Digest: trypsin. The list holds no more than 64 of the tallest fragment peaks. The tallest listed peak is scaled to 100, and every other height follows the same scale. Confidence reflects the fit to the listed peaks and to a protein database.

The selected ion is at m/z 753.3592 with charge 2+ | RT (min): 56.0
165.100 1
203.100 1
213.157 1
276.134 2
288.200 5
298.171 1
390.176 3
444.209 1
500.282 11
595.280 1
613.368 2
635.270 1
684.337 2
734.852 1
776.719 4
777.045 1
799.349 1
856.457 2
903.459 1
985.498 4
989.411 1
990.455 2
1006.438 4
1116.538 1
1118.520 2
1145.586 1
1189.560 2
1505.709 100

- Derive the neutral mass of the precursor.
  A neutral mass of 1504.704 Da follows from (m/z − 1.00728) × 2.

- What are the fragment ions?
  y2 288.200
y4 500.282
y5 613.368
y7 856.457
y8 985.498
y9 1116.538
b2 276.134
b3 390.176
b8 1006.438
b8-NH3 989.411
precursor 1505.709

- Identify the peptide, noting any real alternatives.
  FQNMENEIPDIR
How sure: 99%